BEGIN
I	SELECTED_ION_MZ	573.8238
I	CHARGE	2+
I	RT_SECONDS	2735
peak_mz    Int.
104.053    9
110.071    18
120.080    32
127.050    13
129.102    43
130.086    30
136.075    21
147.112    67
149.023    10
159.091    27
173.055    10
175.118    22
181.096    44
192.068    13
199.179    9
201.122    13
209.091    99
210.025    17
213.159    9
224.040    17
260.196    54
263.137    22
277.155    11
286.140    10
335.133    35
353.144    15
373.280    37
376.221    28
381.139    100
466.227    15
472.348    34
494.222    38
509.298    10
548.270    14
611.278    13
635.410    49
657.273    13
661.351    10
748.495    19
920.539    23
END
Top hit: EPGDLYVILK (secure, 99%)
Modified residues: none
Monoisotopic mass: 1145.6332 Da
Precursor mass error: -0.2 ppm
Backbone bonds with an ion: 8 of 9
Order not shown by the fragments: G3-D4
Peak labels:
y1	147.11
y2	260.20
y3	373.28
y4	472.35
y5	635.41
y6	748.50
y8	920.54
y9++	509.30
y1-H2O	129.10
y1-NH3	130.09
b2-H2O	209.09
b4-H2O	381.14
b5-H2O	494.22
int GD	173.06
int VI	213.16
int YV	263.14
int LY	277.16
int GDL	286.14
int LYV	376.22
imm. Y	136.08

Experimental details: Digestion was done with trypsin. These spectra were measured on Q Exactive HF.